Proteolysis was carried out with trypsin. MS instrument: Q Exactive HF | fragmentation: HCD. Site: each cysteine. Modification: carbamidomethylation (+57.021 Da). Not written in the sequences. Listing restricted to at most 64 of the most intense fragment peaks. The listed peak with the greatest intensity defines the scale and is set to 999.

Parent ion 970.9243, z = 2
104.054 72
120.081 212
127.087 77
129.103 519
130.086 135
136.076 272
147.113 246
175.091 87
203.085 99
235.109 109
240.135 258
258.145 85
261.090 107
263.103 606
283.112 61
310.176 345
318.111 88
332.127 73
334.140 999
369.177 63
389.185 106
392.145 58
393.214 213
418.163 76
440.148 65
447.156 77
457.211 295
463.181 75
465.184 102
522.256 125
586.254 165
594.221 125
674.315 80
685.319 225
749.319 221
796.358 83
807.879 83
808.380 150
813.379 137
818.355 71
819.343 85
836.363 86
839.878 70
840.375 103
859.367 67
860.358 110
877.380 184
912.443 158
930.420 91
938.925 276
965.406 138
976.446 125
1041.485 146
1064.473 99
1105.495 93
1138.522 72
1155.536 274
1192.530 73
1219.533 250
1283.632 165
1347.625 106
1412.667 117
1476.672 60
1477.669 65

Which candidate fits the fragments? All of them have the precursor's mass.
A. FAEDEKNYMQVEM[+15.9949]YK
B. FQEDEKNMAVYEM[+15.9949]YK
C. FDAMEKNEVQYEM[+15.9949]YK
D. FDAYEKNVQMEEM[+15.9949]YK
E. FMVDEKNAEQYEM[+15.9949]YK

C fits best. Series b and y, matched ions: 7 for A, 6 for B, 21 for C, 7 for D and 8 for E.

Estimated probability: 99%
Peak identities:
104.054,imm. M
120.081,imm. F
129.103,y(1)-H2O
130.086,y(1)-NH3
136.076,imm. Y
147.113,y(1)
175.091,AM-CO internal
203.085,AM internal
235.109,a(2)
240.135,EK-H2O internal
258.145,EK internal
261.090,ME internal
263.103,b(2)
310.176,y(2)
318.111,DAM internal
332.127,AME internal
334.140,b(3)
389.185,MEK internal
393.214,y(3)-CH4SO
440.148,YEM[+15.9949] internal
447.156,DAME internal
457.211,y(3)
465.184,b(4)
522.256,y(4)-CH4SO
586.254,y(4)
594.221,b(5)
674.315,y(10) 2+
685.319,y(5)-CH4SO
749.319,y(5)
807.879,y(13)-CH4SO 2+
808.380,y(13)-CH4SO 2+ iso1
813.379,y(6)-CH4SO
818.355,b(7)-H2O
819.343,b(7)-NH3
836.363,b(7)
839.878,y(13) 2+
840.375,y(13) 2+ iso1
859.367,y(6)-H2O
860.358,y(6)-NH3
877.380,y(6)
912.443,y(7)-CH4SO
938.925,precursor-CH4SO 2+
965.406,b(8)
976.446,y(7)
1041.485,y(8)-CH4SO
1064.473,b(9)
1105.495,y(8)
1155.536,y(9)-CH4SO
1192.530,b(10)
1219.533,y(9)
1283.632,y(10)-CH4SO
1347.625,y(10)
1412.667,y(11)-CH4SO
1476.672,y(11)
1477.669,y(11) iso1